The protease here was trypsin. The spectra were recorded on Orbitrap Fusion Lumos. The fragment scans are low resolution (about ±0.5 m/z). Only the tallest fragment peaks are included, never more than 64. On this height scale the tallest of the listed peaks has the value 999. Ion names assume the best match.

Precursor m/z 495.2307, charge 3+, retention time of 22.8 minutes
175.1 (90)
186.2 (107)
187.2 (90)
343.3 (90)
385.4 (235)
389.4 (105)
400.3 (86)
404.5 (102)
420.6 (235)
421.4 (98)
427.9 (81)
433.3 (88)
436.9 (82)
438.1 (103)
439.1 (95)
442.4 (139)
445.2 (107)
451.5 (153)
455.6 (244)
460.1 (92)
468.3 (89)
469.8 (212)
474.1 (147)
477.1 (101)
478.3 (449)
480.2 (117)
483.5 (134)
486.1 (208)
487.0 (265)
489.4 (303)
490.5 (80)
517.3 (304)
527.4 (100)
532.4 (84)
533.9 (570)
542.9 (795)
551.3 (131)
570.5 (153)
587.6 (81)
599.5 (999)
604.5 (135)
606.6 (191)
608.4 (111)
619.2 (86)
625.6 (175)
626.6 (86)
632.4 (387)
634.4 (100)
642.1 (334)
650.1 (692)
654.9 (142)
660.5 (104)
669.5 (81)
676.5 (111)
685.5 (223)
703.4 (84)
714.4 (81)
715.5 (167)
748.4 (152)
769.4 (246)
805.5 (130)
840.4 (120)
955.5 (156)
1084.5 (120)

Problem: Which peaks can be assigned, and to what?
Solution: y1 175.1; b3 186.2; y7²⁺ 385.4; y3 389.4; b5 400.3; y9²⁺ 478.3; prec-H2O³⁺ 489.4; y5 517.3; y10-H2O²⁺ 533.9; y10²⁺ 542.9; y11²⁺ 599.5; y6 632.4; y12²⁺ 650.1; y13²⁺ 685.5; b8 715.5; y7 769.4; y8 840.4; y9 955.5; y10 1084.5

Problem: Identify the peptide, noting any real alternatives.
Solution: GGATLEDAHDGAVDR (firm)